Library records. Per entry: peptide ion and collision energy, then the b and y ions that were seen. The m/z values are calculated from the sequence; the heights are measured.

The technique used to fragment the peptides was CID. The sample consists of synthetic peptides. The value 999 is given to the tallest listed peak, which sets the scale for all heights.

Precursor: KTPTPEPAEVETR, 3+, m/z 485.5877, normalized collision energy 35
401.209 [999] = y7 2+
654.346 [405] = b6
504.278 [202] = y4
633.320 [195] = y5
411.721 [185] = b8 2+
405.209 [179] = y3
525.777 [176] = b10 2+
476.243 [151] = b9 2+
801.410 [134] = y7
376.203 [106] = b7 2+
327.676 [103] = b6 2+
428.250 [74] = b4
276.167 [66] = y2
613.307 [59] = y11 2+
252.642 [55] = y4 2+
514.256 [55] = y9 2+
822.436 [50] = b8
590.298 [41] = b11 2+
704.357 [39] = y6
951.478 [38] = b9
663.830 [32] = y12 2+
317.164 [31] = y5 2+
640.822 [21] = b12 2+
230.150 [17] = b2
564.780 [17] = y10 2+
175.119 [15] = y1
465.730 [11] = y8 2+
263.155 [9] = b5 2+
751.398 [3] = b7
930.453 [2] = y8
1027.505 [2] = y9
352.682 [2] = y6 2+
1050.547 [2] = b10
203.108 [1] = y3 2+
1128.553 [1] = y10
1179.589 [1] = b11

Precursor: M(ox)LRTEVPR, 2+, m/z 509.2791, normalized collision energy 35
500.283 [999] = y4
371.240 [98] = y3
647.318 [75] = b5
373.697 [53] = b6 2+
746.387 [39] = b6
601.330 [34] = y5
843.439 [29] = b7
272.172 [28] = y2
175.119 [26] = y1
757.432 [23] = y6
870.516 [17] = y7
518.276 [9] = b4
324.163 [8] = b5 2+
417.228 [8] = b3
422.223 [7] = b7 2+
261.127 [7] = b2
379.219 [7] = y6 2+
301.169 [3] = y5 2+

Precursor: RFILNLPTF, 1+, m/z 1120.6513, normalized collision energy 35
644.388 [999] = b5
955.572 [630] = b8
757.472 [619] = b6
530.345 [260] = b4
364.187 [125] = y3
417.261 [94] = b3
477.271 [62] = y4
854.525 [62] = b7
964.550 [13] = y8
817.482 [13] = y7

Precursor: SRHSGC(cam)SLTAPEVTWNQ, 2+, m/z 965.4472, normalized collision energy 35
1057.484 [999] = b10
873.410 [714] = y7
892.413 [497] = b16 2+
921.931 [410] = y16 2+
1382.648 [273] = b13
944.447 [237] = y8
885.400 [218] = b8
835.391 [193] = b15 2+
986.447 [144] = b9
1283.580 [132] = b12
1483.696 [115] = b14
691.828 [71] = b13 2+
548.246 [70] = y4
1669.775 [69] = b15
1045.495 [61] = y9
742.352 [57] = b14 2+
447.199 [53] = y3
1245.611 [43] = y11
685.283 [41] = b6
772.315 [36] = b7
525.253 [30] = b5
1686.754 [28] = y15
647.315 [28] = y5
1154.537 [17] = b11
1405.642 [14] = y12
1462.663 [14] = y13
776.357 [14] = y6
468.231 [12] = b4
381.199 [12] = b3
1158.579 [12] = y10
529.246 [11] = b10 2+
642.294 [9] = b12 2+
1549.695 [8] = y14
493.727 [3] = b9 2+
443.203 [1] = b8 2+

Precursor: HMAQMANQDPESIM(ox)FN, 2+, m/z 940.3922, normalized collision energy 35
874.365 [999] = b15 2+
800.831 [589] = b14 2+
853.376 [416] = y7
1027.408 [414] = b9
1453.620 [334] = b13
912.381 [292] = b8
427.165 [162] = y3
670.280 [155] = b6
1253.504 [146] = b11
1600.655 [136] = b14
1210.505 [123] = y10
968.403 [121] = y8
1281.542 [97] = y11
784.323 [87] = b7
727.314 [70] = b13 2+
468.202 [64] = b4
540.249 [63] = y4
756.323 [56] = y6
627.255 [54] = b11 2+
627.281 [54] = y5
1340.536 [52] = b12
1412.582 [37] = y12
1096.462 [30] = y9
599.243 [29] = b5
280.129 [29] = y2
1540.641 [21] = y13
562.734 [15] = b10 2+
340.144 [10] = b3
1124.461 [8] = b10
514.208 [3] = b9 2+
269.107 [2] = b2

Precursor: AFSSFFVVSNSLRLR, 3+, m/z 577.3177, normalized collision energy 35
756.420 [999] = y13 2+
712.904 [91] = y12 2+
669.388 [77] = y11 2+
595.854 [67] = y10 2+
219.113 [66] = b2
522.320 [42] = y9 2+
472.785 [37] = y8 2+
829.954 [26] = y14 2+
687.314 [25] = b6
423.251 [19] = y7 2+
540.245 [19] = b5
557.388 [16] = y4
379.735 [10] = y6 2+
944.564 [10] = y8
306.145 [10] = b3
288.203 [9] = y2
644.420 [7] = y5
175.119 [7] = y1
444.304 [7] = y3
721.875 [5] = b13 2+
778.417 [4] = b14 2+
322.714 [4] = y5 2+
845.495 [4] = y7
393.177 [4] = b4
786.382 [3] = b7
885.451 [3] = b8
279.198 [2] = y4 2+
972.483 [2] = b9
1173.557 [1] = b11

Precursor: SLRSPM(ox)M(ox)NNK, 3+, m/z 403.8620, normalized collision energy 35
505.231 [999] = y8 2+
383.665 [488] = y6 2+
532.237 [311] = b9 2+
261.156 [207] = y2
541.309 [199] = b5
375.199 [131] = y3
444.257 [111] = b4
201.123 [98] = b2
147.113 [93] = y1
522.234 [81] = y4
344.676 [78] = b6 2+
561.773 [69] = y9 2+
357.224 [38] = b3
335.138 [37] = y5 2+
475.215 [34] = b8 2+
271.158 [31] = b5 2+
427.181 [30] = y7 2+
688.345 [18] = b6
222.632 [18] = b4 2+
669.269 [16] = y5
131.081 [9] = y2 2+
188.103 [8] = y3 2+
179.116 [4] = b3 2+
766.322 [3] = y6
835.380 [1] = b7

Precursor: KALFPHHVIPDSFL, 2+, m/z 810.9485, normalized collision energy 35
1043.615 [999] = b9
578.282 [601] = y5
745.401 [352] = b13 2+
1161.605 [209] = y10
930.531 [178] = b8
691.366 [156] = y6
628.351 [119] = b11 2+
460.292 [87] = b4
671.867 [78] = b12 2+
927.493 [66] = y8
694.404 [60] = b6
522.311 [57] = b9 2+
831.462 [49] = b7
1308.674 [46] = y11
746.901 [43] = y13 2+
1255.695 [26] = b11
1064.552 [22] = y9
1492.795 [17] = y13
1421.758 [15] = y12
313.223 [14] = b3
465.769 [13] = b8 2+
581.306 [13] = y10 2+
790.435 [11] = y7
711.382 [11] = y12 2+
570.837 [11] = b10 2+
366.202 [10] = y3
279.170 [9] = y2
1342.727 [9] = b12
557.345 [8] = b5
654.840 [7] = y11 2+
416.235 [7] = b7 2+
1140.668 [6] = b10
464.250 [5] = y8 2+
481.229 [4] = y4
1489.795 [1] = b13

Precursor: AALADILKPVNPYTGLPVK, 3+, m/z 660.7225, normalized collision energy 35
553.832 [999] = b11 2+
827.482 [915] = y15 2+
713.427 [871] = y13 2+
863.001 [534] = y16 2+
437.755 [390] = y8 2+
592.837 [380] = y11 2+
874.503 [372] = y8
614.387 [350] = y6
1106.657 [342] = b11
555.314 [316] = b6
668.398 [243] = b7
442.230 [201] = b5
796.493 [161] = b8
602.358 [147] = b12 2+
513.340 [126] = y5
327.203 [117] = b4
494.777 [101] = y9 2+
777.451 [89] = y7
819.467 [85] = b16 2+
992.614 [83] = b10
256.166 [82] = b3
343.234 [79] = y3
988.546 [76] = y9
734.414 [70] = b14 2+
496.811 [47] = b10 2+
1184.667 [42] = y11
456.318 [37] = y4
762.925 [35] = b15 2+
683.890 [31] = b13 2+
867.993 [30] = b17 2+
917.527 [29] = b18 2+
1087.615 [19] = y10
544.311 [19] = y10 2+
257.173 [17] = y5 2+
307.697 [15] = y6 2+
447.276 [15] = b9 2+
893.545 [10] = b9
389.229 [10] = y7 2+
246.181 [6] = y2
1203.710 [2] = b12
1312.762 [2] = y12

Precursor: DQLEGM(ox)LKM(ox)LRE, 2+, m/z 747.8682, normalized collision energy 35
690.276 [999] = b6
690.355 [999] = y11 2+
1009.517 [494] = y8
674.342 [417] = b11 2+
626.325 [387] = y10 2+
564.281 [321] = y4
692.376 [236] = y5
1138.559 [198] = y9
244.093 [172] = b2
805.460 [168] = y6
505.262 [152] = y8 2+
569.783 [136] = y9 2+
417.246 [125] = y3
357.177 [118] = b3
486.219 [96] = b4
1251.644 [91] = y10
803.360 [83] = b7
304.162 [67] = y2
952.495 [64] = y7
1078.491 [55] = b9
1191.575 [49] = b10
931.455 [46] = b8
543.241 [19] = b5
476.751 [17] = y7 2+
596.291 [11] = b10 2+
403.234 [8] = y6 2+
466.231 [8] = b8 2+
539.749 [4] = b9 2+
1379.702 [2] = y11
1347.676 [2] = b11